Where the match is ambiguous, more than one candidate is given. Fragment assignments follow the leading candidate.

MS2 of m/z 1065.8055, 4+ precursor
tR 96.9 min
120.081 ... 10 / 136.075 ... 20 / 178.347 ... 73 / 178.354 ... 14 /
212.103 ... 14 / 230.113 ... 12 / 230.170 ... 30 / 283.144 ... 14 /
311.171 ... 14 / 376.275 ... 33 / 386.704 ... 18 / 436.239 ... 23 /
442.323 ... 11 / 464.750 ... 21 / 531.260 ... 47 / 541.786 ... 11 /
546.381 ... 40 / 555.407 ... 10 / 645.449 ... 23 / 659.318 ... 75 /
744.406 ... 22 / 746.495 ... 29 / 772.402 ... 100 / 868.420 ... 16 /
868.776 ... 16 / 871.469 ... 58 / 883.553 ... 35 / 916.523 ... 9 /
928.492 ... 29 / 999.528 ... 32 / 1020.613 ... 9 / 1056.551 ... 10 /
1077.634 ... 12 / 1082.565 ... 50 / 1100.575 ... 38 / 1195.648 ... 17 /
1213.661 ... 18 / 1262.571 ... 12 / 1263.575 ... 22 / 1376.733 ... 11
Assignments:
- y1, 376.28
- y3, 546.38
- y4, 645.45
- y5, 746.50
- y6, 883.55
- y7, 1020.61
- y8, 1077.63
- b3, 531.26
- b4, 659.32
- b5, 772.40
- b6, 871.47
- b7, 928.49
- b8, 999.53
- b9, 1100.58
- b10, 1213.66
- b11, 1376.73
- b9-H2O, 1082.57
- b10-H2O, 1195.65
- a5, 744.41
- internal TQ-H2O, 212.10
- internal TQ, 230.11
- imm(F), 120.08
- imm(Y), 136.08
- tag ion, 230.17
Call: (+229.16)-EGDQIVGATIYFDNLQSGEVTQLLNTM(+15.99)GHHTVGLK(+229.16), probability 90%
Modified residues: a TMT 6/10/11-plex tag on the N-terminus, oxidation on M27 and a TMT 6/10/11-plex tag on K35
Theoretical neutral mass: 4259.1938 Da
Precursor mass error: -0.2 ppm
Intensity explained: 72%
Stretches of unproven order: E1-D3, F12-M27, G33-L34

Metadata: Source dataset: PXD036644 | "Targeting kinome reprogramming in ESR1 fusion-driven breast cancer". Species listed for the study: Homo sapiens and Mus musculus. The sample: material: patient-derived xenograft tumor; clinical group: ER-positive breast cancer; fraction: 05. Digestion was done with trypsin. Data were collected with HCD fragmentation on LTQ Orbitrap.